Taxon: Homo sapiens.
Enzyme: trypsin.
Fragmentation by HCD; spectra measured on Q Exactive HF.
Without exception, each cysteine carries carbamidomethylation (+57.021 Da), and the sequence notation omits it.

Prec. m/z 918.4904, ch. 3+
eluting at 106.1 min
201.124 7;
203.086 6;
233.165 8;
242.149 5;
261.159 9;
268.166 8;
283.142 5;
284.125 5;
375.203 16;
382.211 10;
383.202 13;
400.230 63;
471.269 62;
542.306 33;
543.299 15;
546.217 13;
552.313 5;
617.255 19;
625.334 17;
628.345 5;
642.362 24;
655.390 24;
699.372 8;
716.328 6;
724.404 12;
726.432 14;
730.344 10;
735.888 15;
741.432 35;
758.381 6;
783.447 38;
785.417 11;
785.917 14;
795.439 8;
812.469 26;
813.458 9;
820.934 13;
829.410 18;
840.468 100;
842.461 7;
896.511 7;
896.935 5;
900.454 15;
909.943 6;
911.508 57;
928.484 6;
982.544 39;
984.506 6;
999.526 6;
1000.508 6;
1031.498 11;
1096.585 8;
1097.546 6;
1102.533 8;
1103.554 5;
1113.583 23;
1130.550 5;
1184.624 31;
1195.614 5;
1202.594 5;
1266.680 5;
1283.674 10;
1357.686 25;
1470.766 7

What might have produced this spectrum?
1. FLNPAVVAPDAFDIVAMAAGGALAAPQR 99%

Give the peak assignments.
203.086	internal-AM
233.165	a2
242.149	internal-GAL
261.159	b2
268.166	internal-PAV
283.142	internal-NPA
284.125	internal-APD
375.203	b3
382.211	internal-NPAV
383.202	y3-NH3
400.230	y3
471.269	y4
542.306	y5
543.299	b5
546.217	internal-PDAFD
625.334	b6-NH3
642.362	b6
655.390	y6
724.404	b7-NH3
726.432	y7
741.432	b7
783.447	y8
795.439	b8-NH3
812.469	b8
820.934	y17-H2O++
840.468	y9
911.508	y10
982.544	y11
1113.583	y12
1184.624	y13
1357.686	b13
1470.766	b14

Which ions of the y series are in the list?
y3, y4, y5, y6, y7, y8, y9, y10, y11, y12 and y13.